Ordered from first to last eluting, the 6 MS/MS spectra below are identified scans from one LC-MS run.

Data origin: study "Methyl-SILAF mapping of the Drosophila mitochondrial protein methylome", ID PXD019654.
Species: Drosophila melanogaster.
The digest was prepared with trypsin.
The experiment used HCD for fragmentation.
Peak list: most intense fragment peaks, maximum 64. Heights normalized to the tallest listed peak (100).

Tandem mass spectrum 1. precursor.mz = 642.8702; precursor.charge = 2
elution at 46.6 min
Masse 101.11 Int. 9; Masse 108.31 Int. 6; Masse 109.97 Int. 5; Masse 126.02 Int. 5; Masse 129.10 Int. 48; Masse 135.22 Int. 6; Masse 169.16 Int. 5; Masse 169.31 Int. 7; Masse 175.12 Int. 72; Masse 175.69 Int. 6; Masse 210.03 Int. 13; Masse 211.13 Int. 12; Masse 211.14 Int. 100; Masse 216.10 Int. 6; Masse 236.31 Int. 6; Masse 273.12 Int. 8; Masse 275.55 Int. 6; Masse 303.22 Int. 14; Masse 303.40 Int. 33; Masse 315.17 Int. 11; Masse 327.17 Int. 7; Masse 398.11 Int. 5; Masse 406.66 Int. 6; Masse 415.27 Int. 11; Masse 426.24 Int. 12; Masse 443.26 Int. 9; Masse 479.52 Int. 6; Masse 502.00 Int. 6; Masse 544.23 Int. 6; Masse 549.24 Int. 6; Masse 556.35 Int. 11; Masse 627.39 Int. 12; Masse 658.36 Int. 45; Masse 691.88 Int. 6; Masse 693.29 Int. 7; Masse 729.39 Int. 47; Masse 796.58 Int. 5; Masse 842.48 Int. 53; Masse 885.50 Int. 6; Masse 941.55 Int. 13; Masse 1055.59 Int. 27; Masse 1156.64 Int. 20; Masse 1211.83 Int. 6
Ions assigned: y1 +R at 175.12, y2 +K at 303.22, y5 +PEE at 658.36, y6 +A at 729.39, y7 +L at 842.48, y8 +V at 941.55, y9 +N at 1055.59, y10 +T at 1156.64, b4 at 443.26, b5 +L at 556.35, b6 +A at 627.39, b3-NH3 at 327.17, b4-NH3 at 426.24, a1 at 101.11, a4 at 415.27, int TN at 216.10, int TNV at 315.17
Best hit: KTNVLAPEEKR
Match confidence: 99%
Mods: none
Observed mass: 1283.726 Da

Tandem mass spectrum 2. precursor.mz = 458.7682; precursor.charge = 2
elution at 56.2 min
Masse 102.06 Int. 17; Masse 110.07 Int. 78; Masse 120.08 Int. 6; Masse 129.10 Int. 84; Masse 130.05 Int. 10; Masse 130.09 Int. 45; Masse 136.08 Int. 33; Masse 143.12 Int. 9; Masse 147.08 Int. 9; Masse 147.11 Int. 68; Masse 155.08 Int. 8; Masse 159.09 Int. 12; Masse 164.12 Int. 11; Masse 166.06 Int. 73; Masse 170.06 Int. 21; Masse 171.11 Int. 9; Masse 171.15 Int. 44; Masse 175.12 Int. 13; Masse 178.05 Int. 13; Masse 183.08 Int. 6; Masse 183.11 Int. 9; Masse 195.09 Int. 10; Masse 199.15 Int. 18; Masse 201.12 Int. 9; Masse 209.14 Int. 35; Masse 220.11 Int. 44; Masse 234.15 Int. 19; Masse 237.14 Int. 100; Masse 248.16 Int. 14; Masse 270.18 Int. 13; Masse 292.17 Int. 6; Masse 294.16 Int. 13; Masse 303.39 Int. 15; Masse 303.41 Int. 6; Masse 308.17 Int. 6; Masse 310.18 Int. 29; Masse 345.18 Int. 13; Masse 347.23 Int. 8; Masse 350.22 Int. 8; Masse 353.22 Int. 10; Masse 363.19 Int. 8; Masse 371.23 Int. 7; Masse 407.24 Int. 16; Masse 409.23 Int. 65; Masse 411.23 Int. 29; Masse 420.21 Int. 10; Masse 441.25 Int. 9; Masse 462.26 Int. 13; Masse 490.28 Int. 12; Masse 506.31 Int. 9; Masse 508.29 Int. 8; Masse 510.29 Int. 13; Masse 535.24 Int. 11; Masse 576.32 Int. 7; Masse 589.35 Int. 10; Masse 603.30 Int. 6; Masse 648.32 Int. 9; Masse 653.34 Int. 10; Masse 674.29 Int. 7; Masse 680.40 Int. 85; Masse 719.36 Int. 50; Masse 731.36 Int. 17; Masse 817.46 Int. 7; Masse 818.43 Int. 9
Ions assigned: y1 +K at 147.11, y2 +Y at 310.18, y3 +T at 411.23, y4 +V at 510.29, y6 +GI at 680.40, y7 +H at 817.46, y7(2+) at 409.23, b2 +VH at 237.14, b3 +G at 294.16, b4 +I at 407.24, b5 +V at 506.31, y1-H2O at 129.10, y1-NH3 at 130.09, y2-H2O at 292.17, b6-H2O at 589.35, a2 at 209.14, int GI-CO at 143.12, int GI at 171.11, int VT-H2O at 183.11, int HG at 195.09, int VT at 201.12, int GIV at 270.18, int HGI at 308.17, int GIVT at 371.23, imm. H at 110.07, imm. Y at 136.08
Best hit: VHGIVTYK
Match confidence: 99%
Mods: none
Observed mass: 915.522 Da

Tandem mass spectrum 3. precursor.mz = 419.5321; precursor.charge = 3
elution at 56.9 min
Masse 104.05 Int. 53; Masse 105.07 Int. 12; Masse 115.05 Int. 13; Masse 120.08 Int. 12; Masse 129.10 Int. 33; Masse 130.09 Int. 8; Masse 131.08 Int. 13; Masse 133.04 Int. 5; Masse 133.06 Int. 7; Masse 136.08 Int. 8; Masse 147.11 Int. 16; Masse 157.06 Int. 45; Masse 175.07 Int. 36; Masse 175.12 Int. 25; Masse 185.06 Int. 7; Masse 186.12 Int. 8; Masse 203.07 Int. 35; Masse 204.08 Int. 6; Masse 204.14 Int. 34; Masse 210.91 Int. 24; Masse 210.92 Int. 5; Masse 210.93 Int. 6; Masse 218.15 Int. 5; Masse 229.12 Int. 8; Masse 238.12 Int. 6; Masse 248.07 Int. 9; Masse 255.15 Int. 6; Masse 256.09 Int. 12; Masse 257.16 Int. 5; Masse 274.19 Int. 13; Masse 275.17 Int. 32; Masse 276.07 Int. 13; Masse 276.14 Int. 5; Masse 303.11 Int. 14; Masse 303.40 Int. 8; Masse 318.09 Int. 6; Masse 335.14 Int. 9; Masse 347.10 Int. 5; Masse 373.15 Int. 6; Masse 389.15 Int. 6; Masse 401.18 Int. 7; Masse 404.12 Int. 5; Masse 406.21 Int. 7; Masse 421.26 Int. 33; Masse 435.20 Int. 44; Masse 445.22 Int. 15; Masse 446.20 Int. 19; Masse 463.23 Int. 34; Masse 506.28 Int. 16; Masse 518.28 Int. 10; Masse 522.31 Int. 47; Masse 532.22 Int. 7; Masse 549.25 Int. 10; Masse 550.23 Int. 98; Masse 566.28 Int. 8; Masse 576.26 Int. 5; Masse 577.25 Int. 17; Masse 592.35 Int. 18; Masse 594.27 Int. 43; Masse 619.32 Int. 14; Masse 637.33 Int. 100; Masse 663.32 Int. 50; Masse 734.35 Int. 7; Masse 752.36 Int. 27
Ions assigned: y1 +K at 147.11, y2 +G at 204.14, y3 +A at 275.17, y4 +C(cam) at 435.20, y5 +D at 550.23, y6 +I at 663.32, b3 +KYN at 406.21, b4 +G at 463.23, b5 +M at 594.27, y1-H2O at 129.10, y1-NH3 at 130.09, y2-H2O at 186.12, y3-H2O at 257.16, y5-H2O at 532.22, b4-H2O at 445.22, b4-NH3 at 446.20, b5-H2O at 576.26, b5-NH3 at 577.25, a5 at 566.28, int ID at 229.12, int DC(cam)-CO at 248.07, int DC(cam) at 276.07, int NGM at 303.11, int YNG at 335.14, int DC(cam)A at 347.10, int IDC(cam) at 389.15, int DC(cam)AG at 404.12, imm. M at 104.05, imm. C(cam) at 133.04, imm. Y at 136.08
Best hit: KYNGMIDC(cam)AGK
Match confidence: 99%
Mods: carbamidomethylation on C8
Observed mass: 1255.574 Da

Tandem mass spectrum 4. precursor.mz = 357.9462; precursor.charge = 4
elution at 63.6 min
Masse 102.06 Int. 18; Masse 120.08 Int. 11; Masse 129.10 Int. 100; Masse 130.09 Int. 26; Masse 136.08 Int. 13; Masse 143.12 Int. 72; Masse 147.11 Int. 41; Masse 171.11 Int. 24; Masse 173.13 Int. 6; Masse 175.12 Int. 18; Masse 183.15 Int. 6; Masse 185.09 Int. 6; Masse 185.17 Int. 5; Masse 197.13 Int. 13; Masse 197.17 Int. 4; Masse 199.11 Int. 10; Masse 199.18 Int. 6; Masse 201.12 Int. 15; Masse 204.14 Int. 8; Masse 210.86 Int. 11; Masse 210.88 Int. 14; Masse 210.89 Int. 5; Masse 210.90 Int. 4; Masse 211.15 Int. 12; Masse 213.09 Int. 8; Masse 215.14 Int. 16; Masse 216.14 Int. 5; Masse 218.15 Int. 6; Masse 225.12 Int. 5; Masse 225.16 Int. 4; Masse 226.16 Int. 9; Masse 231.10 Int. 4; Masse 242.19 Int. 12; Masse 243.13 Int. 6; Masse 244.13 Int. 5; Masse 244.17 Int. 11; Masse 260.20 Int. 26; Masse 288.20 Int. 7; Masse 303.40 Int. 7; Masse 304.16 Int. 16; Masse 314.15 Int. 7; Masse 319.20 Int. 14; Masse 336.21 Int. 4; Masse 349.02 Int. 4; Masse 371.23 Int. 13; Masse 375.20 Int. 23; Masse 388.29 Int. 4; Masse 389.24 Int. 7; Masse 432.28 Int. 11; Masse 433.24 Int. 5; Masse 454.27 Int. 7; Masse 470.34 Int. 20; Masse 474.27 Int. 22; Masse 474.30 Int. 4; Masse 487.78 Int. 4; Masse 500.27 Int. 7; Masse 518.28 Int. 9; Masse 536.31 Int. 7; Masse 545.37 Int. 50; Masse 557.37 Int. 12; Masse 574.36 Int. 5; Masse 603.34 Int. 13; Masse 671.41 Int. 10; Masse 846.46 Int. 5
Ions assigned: y1 +K at 147.11, y2 +L at 260.20, y3 +K at 388.29, y7 at 846.46, y8(2+) +K at 487.78, y9(2+) +P at 536.31, y1-H2O at 129.10, y1-NH3 at 130.09, y2-H2O at 242.19, a1 at 102.06
Best hit: EDIPKEEAEKLK
Match confidence: 98%
Mods: none
Observed mass: 1427.756 Da

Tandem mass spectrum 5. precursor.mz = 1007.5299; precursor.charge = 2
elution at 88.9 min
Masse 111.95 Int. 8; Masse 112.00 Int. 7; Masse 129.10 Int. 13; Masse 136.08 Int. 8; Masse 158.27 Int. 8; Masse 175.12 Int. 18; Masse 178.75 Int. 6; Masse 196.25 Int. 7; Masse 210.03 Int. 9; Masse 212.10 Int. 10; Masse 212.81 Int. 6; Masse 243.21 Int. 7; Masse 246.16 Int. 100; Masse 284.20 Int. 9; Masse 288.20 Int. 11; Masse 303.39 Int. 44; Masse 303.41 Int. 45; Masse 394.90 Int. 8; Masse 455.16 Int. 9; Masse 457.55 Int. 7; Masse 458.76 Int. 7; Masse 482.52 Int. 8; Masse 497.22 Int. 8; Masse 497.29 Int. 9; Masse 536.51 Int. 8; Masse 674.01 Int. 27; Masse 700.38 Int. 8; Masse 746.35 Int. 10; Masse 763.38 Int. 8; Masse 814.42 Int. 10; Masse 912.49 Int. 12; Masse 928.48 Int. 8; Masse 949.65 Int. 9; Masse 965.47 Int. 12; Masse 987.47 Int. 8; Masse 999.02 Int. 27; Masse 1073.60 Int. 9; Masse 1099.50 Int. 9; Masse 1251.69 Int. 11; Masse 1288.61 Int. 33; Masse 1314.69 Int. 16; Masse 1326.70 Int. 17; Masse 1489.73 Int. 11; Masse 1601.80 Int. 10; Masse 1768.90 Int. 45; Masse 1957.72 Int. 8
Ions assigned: y1 +R at 175.12, y2 +A at 246.16, y7 at 763.38, y12 at 1314.69, b7 at 700.38, b8 +N at 814.42, b12 at 1251.69, b17 at 1768.90, y7-NH3 at 746.35, precursor-NH3(2+) at 999.02
Best hit: RGAGTKENPNLIPSAFDAR
Match confidence: 90%
Mods: none
Observed mass: 2013.045 Da

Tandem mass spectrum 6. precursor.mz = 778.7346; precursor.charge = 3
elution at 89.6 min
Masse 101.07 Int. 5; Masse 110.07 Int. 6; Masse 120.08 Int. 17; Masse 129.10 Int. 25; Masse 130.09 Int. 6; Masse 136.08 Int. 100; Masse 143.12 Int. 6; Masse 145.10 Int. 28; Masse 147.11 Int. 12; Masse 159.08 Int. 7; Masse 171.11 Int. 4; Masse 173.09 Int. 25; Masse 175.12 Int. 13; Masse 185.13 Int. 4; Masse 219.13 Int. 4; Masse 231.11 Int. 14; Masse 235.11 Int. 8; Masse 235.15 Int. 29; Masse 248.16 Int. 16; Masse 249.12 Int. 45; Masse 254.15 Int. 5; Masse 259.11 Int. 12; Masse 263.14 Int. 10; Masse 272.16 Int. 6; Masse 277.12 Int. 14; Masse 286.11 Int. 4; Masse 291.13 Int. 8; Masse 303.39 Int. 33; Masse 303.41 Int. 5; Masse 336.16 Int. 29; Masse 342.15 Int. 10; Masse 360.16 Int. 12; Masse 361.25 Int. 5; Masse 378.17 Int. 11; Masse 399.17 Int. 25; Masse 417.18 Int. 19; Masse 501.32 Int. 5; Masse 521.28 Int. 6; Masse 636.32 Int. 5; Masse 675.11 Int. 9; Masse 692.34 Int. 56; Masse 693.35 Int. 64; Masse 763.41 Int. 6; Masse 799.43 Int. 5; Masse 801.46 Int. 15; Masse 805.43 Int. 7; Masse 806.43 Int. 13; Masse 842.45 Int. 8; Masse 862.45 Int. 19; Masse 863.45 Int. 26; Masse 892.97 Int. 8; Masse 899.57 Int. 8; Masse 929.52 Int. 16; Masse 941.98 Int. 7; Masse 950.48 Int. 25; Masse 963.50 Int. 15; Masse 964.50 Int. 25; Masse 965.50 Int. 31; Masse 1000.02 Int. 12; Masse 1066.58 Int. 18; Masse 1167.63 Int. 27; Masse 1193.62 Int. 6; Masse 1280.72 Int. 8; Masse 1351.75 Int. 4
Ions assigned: y1 +R at 175.12, y4 +NLV at 501.32, y7 +SNV at 801.46, y8 +Q at 929.52, y9 +H at 1066.58, y10 +T at 1167.63, y11 +I at 1280.72, y12 +A at 1351.75, y14(2+) +SS at 763.41, y16(2+) +SA at 842.45, y17(2+) +T at 892.97, y18(2+) +D at 950.48, y19(2+) +V at 1000.02, b2 +TA at 173.09, b3 +Y at 336.16, y18-NH3(2+) at 941.98, a2 at 145.10, int SAI-H2O at 254.15, int SAI at 272.16, int YVD at 378.17, imm. Q at 101.07, imm. H at 110.07, imm. Y at 136.08
Best hit: TAYVDTSASSAITHQSNVNLVR
Match confidence: 99%
Mods: none
Observed mass: 2333.182 Da